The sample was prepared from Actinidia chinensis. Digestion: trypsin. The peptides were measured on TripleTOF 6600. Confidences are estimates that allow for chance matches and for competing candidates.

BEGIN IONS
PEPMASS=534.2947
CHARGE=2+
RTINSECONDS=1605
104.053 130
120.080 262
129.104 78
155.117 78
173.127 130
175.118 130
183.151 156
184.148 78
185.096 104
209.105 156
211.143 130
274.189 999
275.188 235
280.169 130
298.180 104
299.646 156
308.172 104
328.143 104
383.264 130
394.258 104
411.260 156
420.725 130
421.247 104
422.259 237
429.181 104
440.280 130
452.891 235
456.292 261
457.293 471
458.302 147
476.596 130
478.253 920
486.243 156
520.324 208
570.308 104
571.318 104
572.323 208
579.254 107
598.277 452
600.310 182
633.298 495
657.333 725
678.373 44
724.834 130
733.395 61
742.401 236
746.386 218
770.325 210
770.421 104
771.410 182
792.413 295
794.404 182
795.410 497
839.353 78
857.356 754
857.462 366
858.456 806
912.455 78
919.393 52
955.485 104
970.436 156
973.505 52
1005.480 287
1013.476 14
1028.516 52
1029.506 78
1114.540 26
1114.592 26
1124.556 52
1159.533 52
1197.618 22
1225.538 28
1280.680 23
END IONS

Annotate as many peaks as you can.
175.12 = y1, 274.19 = y2, 600.31 = y5, 657.33 = y6, 770.42 = y7, 857.46 = y8, 211.14 = b2, 298.18 = b3, 411.26 = b4, 794.40 = b8, 280.17 = b3-H2O, 183.15 = a2, 383.26 = a4

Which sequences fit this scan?
LPSLGPNDVR (prob. 0.99)
Probably co-isolated: AHVIVMGATNRPNSIDPALR, 4+, precursor 533.79. Ions: 209.11 = b2, 308.17 = b3, 456.29 = y4, 520.32 = b5, 571.32 = y5